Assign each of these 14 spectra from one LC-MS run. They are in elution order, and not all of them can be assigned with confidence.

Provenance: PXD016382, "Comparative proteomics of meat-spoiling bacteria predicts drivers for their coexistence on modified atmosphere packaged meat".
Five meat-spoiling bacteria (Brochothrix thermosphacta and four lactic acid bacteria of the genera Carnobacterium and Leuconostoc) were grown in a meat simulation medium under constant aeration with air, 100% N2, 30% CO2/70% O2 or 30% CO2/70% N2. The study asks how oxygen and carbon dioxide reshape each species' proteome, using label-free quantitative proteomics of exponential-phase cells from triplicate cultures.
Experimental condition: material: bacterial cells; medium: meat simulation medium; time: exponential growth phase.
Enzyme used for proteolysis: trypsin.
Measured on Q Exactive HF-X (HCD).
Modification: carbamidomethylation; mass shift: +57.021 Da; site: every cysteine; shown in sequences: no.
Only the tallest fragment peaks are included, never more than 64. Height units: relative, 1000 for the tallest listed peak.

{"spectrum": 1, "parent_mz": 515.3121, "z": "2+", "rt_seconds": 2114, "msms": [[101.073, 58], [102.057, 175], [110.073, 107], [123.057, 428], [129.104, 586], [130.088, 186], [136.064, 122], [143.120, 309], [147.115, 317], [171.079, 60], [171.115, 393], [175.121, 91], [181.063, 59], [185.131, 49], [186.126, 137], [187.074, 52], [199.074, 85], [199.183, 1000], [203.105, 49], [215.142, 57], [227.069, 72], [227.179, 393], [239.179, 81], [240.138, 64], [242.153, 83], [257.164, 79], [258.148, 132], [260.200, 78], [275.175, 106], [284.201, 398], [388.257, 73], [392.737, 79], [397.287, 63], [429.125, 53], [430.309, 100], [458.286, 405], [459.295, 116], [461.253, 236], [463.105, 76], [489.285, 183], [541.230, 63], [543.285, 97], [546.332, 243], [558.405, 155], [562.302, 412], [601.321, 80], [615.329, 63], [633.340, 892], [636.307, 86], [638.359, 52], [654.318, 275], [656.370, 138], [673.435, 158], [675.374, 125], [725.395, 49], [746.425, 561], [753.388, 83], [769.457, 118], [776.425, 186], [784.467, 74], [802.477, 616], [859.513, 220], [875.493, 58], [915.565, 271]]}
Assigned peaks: 143.120 a2 | 171.115 b2 | 175.121 y1 | 284.201 b3 | 397.287 b4 | 461.253 y5 | 562.302 y6 | 615.329 y7-H2O | 633.340 y7 | 746.425 y8 | 784.467 b9 | 859.513 y9
Likeliest peptide: AVIIATGASAR, confident
Another precursor seems to contribute: EDGEKIVTESALQK, charge 3, m/z 516.28; its peaks: 147.115 y1 | 275.175 y2 | 546.332 y5 | 675.374 y6 | 776.425 y7 | 875.493 y8

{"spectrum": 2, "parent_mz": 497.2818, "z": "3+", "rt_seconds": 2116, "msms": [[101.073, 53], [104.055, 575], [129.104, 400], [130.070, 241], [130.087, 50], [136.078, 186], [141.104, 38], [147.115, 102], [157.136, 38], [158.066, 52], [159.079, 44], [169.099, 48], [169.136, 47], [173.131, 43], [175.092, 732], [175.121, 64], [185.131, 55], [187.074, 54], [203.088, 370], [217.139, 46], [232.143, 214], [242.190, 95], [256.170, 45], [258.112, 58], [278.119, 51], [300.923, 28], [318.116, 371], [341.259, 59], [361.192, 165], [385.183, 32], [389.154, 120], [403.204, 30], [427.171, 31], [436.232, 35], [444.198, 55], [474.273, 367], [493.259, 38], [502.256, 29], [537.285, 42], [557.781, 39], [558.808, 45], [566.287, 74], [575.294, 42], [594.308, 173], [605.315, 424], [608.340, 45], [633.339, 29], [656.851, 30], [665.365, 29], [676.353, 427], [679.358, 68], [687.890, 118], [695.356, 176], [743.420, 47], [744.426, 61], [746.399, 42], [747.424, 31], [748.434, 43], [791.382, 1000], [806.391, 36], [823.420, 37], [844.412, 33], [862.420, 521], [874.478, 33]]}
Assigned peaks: 101.073 Q immonium | 175.121 y1 | 242.190 b2 | 341.259 b3 | 403.204 y7-H2O++ | 436.232 y3 | 537.285 y4 | 566.287 y11-H2O++ | 575.294 y11++ | 594.308 y5 | 695.356 y6 | 806.391 y7-NH3 | 823.420 y7
Likeliest peptide: LKVPAGTQTGTNFR, fairly confident
Another precursor seems to contribute: MADAMIEGR, charge 2, m/z 497.24; its peaks: 203.088 b2 | 232.143 y2 | 318.116 b3 | 389.154 b4 | 474.273 y4 | 605.315 y5 | 676.353 y6 | 791.382 y7 | 862.420 y8

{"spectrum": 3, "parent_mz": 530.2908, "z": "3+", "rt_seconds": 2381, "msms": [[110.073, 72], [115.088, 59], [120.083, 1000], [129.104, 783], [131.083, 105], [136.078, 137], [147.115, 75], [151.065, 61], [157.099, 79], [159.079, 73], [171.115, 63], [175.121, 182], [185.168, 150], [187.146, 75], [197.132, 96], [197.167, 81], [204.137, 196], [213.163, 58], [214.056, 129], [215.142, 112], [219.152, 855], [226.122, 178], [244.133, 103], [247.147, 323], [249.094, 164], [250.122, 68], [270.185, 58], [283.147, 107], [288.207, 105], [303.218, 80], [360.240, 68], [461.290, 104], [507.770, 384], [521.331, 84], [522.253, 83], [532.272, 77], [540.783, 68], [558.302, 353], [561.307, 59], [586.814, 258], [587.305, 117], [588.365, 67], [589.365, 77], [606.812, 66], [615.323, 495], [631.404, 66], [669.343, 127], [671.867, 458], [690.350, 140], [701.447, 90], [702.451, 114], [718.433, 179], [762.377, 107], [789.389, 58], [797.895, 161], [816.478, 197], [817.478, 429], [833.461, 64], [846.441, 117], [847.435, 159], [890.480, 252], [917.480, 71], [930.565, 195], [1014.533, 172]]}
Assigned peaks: 120.083 F immonium | 129.104 y1-H2O | 131.083 int(TG-CO) | 147.115 y1 | 159.079 int(TG) | 171.115 int(IG) | 185.168 int(VI-CO) | 187.146 int(LT-CO) | 197.132 int(LT-H2O) | 213.163 int(VI) | 215.142 int(LT) | 219.152 a2 | 226.122 int(PQ) | 247.147 b2 | 270.185 int(VIG) | 303.218 y2 | 360.240 y3 | 461.290 y4 | 558.302 y11++ | 586.814 y12++ | 606.812 y13-NH3++ | 615.323 y13++ | 671.867 y14++ | 718.433 y7 | 833.461 y8 | 890.480 y9
Likeliest peptide: FVIGGPQGDSGLTGRK, fairly confident
Another precursor seems to contribute: TM(+15.99)ITLPAGVEEEKR, charge 3, m/z 530.62; its peaks: 175.121 y1 | 249.094 b2 | 561.307 y4 | 690.350 y5 | 846.441 y7 | 917.480 y8 | 1014.533 y9

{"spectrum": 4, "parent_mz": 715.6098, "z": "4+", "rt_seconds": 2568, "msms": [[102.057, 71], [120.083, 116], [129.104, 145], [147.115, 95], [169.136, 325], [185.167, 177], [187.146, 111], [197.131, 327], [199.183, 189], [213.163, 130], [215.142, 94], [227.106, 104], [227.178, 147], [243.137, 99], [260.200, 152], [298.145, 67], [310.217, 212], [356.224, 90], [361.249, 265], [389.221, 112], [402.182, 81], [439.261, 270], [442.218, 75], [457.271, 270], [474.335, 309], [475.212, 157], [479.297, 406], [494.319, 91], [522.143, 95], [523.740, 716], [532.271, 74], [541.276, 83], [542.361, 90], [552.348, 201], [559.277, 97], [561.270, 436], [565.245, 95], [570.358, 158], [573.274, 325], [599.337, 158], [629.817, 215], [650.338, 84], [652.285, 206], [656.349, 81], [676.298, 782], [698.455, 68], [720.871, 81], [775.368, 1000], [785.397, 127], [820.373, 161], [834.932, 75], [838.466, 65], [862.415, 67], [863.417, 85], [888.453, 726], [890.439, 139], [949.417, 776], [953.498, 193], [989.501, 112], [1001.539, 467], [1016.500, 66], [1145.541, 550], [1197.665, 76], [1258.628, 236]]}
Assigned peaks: 102.057 E immonium | 120.083 F immonium | 187.146 a2 | 197.131 b2-H2O | 215.142 b2 | 629.817 y24++++ | 656.349 y13++ | 720.871 y14++ | 785.397 y15++ | 834.932 y16++ | 890.439 y17-H2O++ | 1016.500 y19++ | 1258.628 y24++
Likeliest peptide: TLEEGQAVSFEVEEGNRGPQAANVEKA, fairly confident
Another precursor seems to contribute: YTHYSPAEPVIIVDGDNQK, charge 3, m/z 716.03; its peaks: 147.115 y1 | 389.221 y3 | 402.182 b3 | 561.270 y5 | 565.245 b4 | 652.285 b5 | 676.298 y6 | 775.368 y7 | 820.373 b7 | 888.453 y8 | 949.417 b8 | 1001.539 y9 | 1145.541 b10 | 1197.665 y11

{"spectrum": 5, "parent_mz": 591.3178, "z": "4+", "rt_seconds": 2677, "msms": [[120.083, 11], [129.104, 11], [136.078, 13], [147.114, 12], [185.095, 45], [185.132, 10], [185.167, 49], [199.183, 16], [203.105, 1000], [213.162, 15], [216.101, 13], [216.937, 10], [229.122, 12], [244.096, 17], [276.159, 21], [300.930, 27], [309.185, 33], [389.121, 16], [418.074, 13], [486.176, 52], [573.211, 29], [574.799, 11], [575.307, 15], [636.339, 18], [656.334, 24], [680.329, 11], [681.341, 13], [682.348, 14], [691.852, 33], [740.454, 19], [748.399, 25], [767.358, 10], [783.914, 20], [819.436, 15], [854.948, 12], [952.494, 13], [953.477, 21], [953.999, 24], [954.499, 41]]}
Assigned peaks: 129.104 y1-H2O | 136.078 Y immonium | 147.114 y1 | 185.167 a2 | 213.162 b2 | 276.159 y2 | 574.799 y10++ | 575.307 y10++ 13C | 636.339 y18+++ | 656.334 y11++ | 691.852 y12++ | 748.399 y13++ | 783.914 y14++ | 819.436 y15++ | 854.948 y16++ | 953.999 y18++ | 954.499 y18++ 13C
Likeliest peptide: IVNEPTAAALAYGLDKTDKDEK, confident

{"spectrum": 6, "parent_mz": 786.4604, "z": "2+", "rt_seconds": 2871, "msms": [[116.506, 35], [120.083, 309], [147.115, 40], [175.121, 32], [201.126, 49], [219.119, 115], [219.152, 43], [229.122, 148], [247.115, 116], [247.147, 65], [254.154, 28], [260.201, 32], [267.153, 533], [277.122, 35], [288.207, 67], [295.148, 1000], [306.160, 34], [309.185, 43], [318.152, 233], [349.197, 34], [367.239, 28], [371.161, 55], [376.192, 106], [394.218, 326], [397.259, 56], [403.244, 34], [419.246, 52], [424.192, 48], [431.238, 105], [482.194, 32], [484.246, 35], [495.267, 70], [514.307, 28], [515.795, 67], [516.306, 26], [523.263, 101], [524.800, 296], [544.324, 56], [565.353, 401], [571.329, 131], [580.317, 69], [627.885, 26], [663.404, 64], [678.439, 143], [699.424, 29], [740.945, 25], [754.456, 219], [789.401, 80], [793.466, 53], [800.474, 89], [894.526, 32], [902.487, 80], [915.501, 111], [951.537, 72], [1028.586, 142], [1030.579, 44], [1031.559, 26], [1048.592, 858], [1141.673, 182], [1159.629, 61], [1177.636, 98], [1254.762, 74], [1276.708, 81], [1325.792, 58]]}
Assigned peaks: 175.121 y1 | 219.119 a2 | 247.115 b2 | 254.154 b3-CH4SO | 288.207 y2 | 318.152 b3 | 367.239 b4-CH4SO | 403.244 a4 | 431.238 b4 | 514.307 y4 | 544.324 b5 | 571.329 y5 | 627.885 y11++ | 663.404 y12++ | 699.424 y6 | 754.456 parent-CH4SO++ | 800.474 y7 | 915.501 y8 | 1028.586 y9 | 1141.673 y10 | 1254.762 y11 | 1325.792 y12
Likeliest peptide: M(+15.99)VAILLDTKGPEIR, fairly confident
Another precursor seems to contribute: FFVEPGTDIPAHIK, charge 2, m/z 785.93; its peaks: 147.115 y1 | 260.201 y2 | 295.148 b2 | 394.218 b3 | 397.259 y3 | 523.263 b4 | 565.353 y5 | 678.439 y6 | 793.466 y7 | 951.537 y9 | 1048.592 y10 | 1177.636 y11 | 1276.708 y12

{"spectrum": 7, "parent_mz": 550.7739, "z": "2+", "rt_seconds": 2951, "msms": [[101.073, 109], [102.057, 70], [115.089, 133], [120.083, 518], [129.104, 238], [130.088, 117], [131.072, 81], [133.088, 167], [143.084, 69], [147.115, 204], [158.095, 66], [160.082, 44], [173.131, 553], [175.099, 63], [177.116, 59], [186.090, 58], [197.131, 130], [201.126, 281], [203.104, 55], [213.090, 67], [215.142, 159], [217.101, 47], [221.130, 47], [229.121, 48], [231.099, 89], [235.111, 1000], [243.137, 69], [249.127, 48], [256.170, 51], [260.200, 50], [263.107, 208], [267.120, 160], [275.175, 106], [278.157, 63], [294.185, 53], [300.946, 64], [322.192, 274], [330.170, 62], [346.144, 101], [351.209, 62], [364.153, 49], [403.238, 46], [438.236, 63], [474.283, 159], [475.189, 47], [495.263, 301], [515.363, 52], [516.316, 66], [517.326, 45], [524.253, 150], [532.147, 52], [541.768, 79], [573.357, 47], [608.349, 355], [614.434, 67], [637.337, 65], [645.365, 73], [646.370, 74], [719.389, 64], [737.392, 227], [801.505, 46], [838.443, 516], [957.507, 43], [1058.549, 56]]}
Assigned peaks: 102.057 E immonium | 120.083 F immonium | 129.104 y1-H2O | 130.088 y1-NH3 | 147.115 y1 | 203.104 int(TE-CO) | 213.090 int(TE-H2O) | 215.142 int(EL-CO) | 221.130 int(FT-CO) | 231.099 int(TE) | 235.111 a2 | 243.137 int(EL) | 249.127 int(FT) | 263.107 b2 | 294.185 y2 | 346.144 b3-H2O | 351.209 y3 | 364.153 b3 | 438.236 y4 | 475.189 b4-H2O | 495.263 y5 | 541.768 parent-H2O++ | 608.349 y6 | 719.389 y7-H2O | 737.392 y7 | 838.443 y8
Likeliest peptide: DFTELGSGFK, confident

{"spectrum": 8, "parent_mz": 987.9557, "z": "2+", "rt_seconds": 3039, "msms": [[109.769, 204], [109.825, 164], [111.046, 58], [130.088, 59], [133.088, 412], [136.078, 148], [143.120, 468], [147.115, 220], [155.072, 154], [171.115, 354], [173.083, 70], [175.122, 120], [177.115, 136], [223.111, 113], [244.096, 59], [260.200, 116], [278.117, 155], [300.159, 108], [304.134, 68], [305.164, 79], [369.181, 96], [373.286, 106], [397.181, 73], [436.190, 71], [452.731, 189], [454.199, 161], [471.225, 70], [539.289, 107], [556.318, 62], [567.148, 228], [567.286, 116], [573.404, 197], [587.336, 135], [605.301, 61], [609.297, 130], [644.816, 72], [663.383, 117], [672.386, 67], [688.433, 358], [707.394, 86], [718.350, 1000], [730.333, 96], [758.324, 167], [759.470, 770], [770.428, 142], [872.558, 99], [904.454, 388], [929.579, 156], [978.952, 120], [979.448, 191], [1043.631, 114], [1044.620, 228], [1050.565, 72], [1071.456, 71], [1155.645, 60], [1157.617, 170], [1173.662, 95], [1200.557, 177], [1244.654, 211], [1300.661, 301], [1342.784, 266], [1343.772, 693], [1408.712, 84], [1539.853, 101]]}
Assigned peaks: 136.078 Y immonium | 175.122 y1 | 278.117 b3 | 300.159 int(LGE) | 605.301 y4 | 609.297 y10++ | 644.816 y11++ | 718.350 y12++ | 730.333 a7 | 758.324 b7 | 904.454 y7 | 978.952 parent-H2O++ | 979.448 parent-NH3++ | 1071.456 b10 | 1200.557 y10-NH3
Likeliest peptide: GGYFDFAPTDLGENCRR, fairly confident

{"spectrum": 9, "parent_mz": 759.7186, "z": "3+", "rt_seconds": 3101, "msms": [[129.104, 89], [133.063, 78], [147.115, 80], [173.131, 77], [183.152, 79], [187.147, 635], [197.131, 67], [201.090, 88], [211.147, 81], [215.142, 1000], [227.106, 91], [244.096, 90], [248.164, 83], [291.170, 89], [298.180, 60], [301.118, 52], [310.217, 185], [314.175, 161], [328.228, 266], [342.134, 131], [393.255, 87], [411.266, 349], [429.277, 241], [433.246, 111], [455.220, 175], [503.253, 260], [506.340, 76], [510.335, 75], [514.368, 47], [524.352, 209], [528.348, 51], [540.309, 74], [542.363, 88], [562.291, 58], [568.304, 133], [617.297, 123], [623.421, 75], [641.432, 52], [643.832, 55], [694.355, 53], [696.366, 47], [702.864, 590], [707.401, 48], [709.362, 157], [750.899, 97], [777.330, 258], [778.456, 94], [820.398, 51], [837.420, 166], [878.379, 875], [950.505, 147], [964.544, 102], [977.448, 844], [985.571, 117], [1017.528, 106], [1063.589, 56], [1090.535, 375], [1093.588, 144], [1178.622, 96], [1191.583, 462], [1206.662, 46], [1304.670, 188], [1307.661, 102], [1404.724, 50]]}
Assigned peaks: 129.104 y1-H2O | 147.115 y1 | 215.142 y4-NH3++ | 244.096 b2 | 301.118 b3 | 429.277 y4-NH3 | 985.571 y9 | 1017.528 y18++
Likeliest peptide: DQGAFCNEEKLPVVEDVSLK, tentative
Another precursor seems to contribute: TLLTLVTCNPDGSK, charge 2, m/z 759.91; its peaks: 291.170 y3 | 328.228 b3 | 503.253 y5 | 542.363 b5 | 617.297 y6 | 641.432 b6 | 777.330 y7 | 878.379 y8 | 977.448 y9 | 1090.535 y10 | 1191.583 y11 | 1304.670 y12

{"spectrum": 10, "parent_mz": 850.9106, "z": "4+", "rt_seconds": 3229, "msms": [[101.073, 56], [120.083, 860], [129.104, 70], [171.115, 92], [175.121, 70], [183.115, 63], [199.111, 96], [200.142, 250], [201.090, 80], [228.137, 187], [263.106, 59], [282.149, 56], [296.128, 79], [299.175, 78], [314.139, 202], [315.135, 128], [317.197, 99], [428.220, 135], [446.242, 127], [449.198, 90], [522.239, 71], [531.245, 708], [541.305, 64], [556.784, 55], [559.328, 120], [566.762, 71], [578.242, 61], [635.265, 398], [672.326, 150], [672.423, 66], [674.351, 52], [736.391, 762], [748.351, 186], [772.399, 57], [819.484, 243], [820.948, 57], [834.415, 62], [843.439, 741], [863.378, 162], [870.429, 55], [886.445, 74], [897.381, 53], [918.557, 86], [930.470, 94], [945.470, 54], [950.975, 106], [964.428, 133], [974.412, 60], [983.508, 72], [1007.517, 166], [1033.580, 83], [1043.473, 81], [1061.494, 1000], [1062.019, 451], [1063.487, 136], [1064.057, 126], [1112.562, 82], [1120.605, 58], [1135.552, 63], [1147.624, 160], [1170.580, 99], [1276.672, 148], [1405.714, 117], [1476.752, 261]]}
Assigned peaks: 120.083 F immonium | 171.115 int(LG) | 175.121 y1 | 199.111 int(PT) | 200.142 int(LN-CO) | 228.137 int(LN) | 263.106 int(FD) | 296.128 int(PTD-H2O) | 314.139 int(PTD) | 449.198 y3 | 522.239 y9-H2O++ | 531.245 y9++ | 556.784 b10++ | 566.762 y10++ | 578.242 y4 | 635.265 y5 | 672.326 b6 | 748.351 y6 | 863.378 y7 | 870.429 b8 | 930.470 b17++ | 964.428 y8 | 983.508 b9 | 1043.473 y9-H2O | 1112.562 b10 | 1170.580 b21++
Likeliest peptide: LDEKGEPTLELNDKGGYFDFAPTDLGENCR, confident

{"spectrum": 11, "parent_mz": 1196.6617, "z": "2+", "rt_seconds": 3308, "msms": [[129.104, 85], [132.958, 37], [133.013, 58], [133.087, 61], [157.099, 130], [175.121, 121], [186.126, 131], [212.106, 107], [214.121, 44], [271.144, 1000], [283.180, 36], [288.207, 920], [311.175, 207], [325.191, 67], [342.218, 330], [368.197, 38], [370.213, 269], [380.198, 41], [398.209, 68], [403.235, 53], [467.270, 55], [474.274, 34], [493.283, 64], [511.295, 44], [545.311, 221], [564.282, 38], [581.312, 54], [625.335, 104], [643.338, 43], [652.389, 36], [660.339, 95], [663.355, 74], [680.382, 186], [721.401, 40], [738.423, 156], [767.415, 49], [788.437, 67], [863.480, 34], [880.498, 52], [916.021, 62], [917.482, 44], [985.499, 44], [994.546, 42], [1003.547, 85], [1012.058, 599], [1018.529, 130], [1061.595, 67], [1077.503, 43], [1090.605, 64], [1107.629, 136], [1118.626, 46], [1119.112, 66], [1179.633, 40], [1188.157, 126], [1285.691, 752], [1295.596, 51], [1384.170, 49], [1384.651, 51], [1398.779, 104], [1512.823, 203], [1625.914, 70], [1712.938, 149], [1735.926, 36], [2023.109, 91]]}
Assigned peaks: 129.104 a2 | 157.099 b2 | 175.121 y1 | 186.126 int(VN-CO) | 212.106 int(PN) | 214.121 int(VN) | 271.144 b3 | 288.207 y2 | 311.175 int(NVP) | 325.191 int(NLP) | 342.218 a4 | 370.213 b4 | 398.209 int(PNVS) | 403.235 y3 | 467.270 b5 | 474.274 y4 | 511.295 int(PNVSI) | 545.311 y5 | 564.282 b6-NH3 | 581.312 b6 | 625.335 int(PNVSIN) | 652.389 a7 | 660.339 y6 | 663.355 b7-NH3 | 680.382 b7 | 767.415 b8 | 788.437 y7 | 863.480 b9-NH3 | 880.498 b9 | 917.482 y8 | 994.546 b10 | 1003.547 y19-NH3++ | 1012.058 y19++ | 1018.529 y9 | 1061.595 y20++ | 1090.605 b11-NH3 | 1107.629 b11 | 1188.157 parent-NH3++ | 1285.691 y12 | 1398.779 y13 | 1512.823 y14 | 1625.914 y15 | 1712.938 y16 | 2023.109 y19
Likeliest peptide: GVNVPNVSINLPGITEKDAADIR, confident

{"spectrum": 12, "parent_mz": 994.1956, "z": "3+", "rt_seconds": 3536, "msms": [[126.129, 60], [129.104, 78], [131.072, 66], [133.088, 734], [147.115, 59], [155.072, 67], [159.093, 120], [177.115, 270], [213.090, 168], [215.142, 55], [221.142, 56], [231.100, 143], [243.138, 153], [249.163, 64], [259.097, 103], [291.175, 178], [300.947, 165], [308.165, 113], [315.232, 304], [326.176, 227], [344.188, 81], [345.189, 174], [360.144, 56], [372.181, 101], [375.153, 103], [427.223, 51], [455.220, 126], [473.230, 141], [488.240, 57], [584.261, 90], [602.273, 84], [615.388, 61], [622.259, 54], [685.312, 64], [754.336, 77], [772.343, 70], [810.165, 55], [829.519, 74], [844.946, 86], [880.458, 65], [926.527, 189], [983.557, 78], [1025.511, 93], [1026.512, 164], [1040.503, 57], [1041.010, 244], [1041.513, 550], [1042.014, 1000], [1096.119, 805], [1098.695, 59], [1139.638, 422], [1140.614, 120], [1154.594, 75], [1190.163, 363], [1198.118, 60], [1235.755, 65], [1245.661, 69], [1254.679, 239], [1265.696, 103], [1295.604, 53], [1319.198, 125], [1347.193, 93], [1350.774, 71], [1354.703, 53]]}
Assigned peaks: 129.104 y1-H2O | 147.115 y1 | 213.090 b2-H2O | 231.100 b2 | 326.176 b3-H2O | 344.188 b3 | 360.144 int(EET) | 372.181 int(LEE) | 427.223 int(SPEI) | 455.220 b4-H2O | 473.230 b4 | 584.261 b5-H2O | 602.273 b5 | 615.388 y7 | 685.312 b6-H2O | 772.343 b7-H2O | 829.519 y9 | 926.527 y19++ | 1096.119 y22++ | 1098.695 y12 | 1139.638 y23++ | 1190.163 y24++ | 1235.755 y13 | 1245.661 y25-H2O++ | 1254.679 y25++ | 1319.198 y26++ | 1350.774 y14
Likeliest peptide: ETLEETSPEISSDVIDHGIVLTGGGALLK, fairly confident

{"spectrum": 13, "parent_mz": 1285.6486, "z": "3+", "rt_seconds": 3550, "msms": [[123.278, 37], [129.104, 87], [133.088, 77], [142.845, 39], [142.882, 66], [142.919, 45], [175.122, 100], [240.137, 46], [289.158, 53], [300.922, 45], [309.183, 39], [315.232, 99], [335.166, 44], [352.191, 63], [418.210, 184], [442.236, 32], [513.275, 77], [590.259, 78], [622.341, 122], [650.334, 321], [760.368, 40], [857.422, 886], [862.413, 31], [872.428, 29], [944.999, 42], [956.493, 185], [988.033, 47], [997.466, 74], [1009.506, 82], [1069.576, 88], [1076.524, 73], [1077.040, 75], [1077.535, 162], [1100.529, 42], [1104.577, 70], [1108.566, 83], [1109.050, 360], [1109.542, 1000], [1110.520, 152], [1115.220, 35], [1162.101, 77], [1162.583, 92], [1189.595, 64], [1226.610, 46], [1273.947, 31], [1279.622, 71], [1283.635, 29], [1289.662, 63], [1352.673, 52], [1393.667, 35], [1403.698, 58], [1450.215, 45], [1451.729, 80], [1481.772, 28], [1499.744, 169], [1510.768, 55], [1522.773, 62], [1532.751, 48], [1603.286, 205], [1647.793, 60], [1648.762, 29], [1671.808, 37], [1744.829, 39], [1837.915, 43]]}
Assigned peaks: 175.122 y1 | 418.210 y4 | 442.236 b4 | 513.275 b5 | 590.259 y6 | 622.341 a6 | 650.334 b6 | 760.368 y8 | 857.422 y9 | 862.413 b8 | 872.428 y17-NH3++ | 956.493 y10 | 1009.506 y19++ | 1069.576 y11 | 1076.524 b10 | 1104.577 b20++ | 1162.101 b21++ | 1189.595 b11 | 1226.610 b22++ | 1279.622 parent-H2O+++ | 1283.635 b23++ | 1289.662 y13 | 1352.673 b12 | 1393.667 b25++ | 1403.698 y14 | 1450.215 b26++ | 1451.729 b13 | 1499.744 b27++ | 1522.773 b14 | 1532.751 y15 | 1603.286 y30++ | 1647.793 y16 | 1671.808 y31++ | 1837.915 b17
Likeliest peptide: ALQEAHPDVDIYVASLDEKLDENGYIVPGLGDAGDR, confident

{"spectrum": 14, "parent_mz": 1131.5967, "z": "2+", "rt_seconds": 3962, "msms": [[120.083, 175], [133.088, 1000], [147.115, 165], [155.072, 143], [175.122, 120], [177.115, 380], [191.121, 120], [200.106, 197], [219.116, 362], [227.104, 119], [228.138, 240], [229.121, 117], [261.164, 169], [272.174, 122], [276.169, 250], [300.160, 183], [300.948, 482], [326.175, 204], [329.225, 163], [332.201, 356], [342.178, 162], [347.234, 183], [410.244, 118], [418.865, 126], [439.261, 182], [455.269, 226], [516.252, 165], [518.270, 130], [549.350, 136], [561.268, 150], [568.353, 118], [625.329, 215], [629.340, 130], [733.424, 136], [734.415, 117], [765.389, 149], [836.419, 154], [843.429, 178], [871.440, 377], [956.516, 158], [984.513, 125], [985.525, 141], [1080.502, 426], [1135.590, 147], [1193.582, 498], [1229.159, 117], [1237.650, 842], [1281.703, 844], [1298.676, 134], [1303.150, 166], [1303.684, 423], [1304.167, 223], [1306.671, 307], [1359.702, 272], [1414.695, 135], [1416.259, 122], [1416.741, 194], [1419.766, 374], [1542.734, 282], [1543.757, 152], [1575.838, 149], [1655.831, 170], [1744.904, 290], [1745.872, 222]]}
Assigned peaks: 120.083 F immonium | 175.122 y1 | 191.121 a2 | 219.116 b2 | 276.169 y2 | 300.160 int(LAD) | 326.175 int(PEV) | 332.201 b3 | 439.261 int(PEVL) | 518.270 b5 | 765.389 y7 | 836.419 y8 | 843.429 b8 | 956.516 b9 | 1080.502 y10 | 1193.582 y11 | 1306.671 y12 | 1419.766 y13 | 1744.904 y16
Likeliest peptide: AFLADPEVLILDEATSSVDTR, confident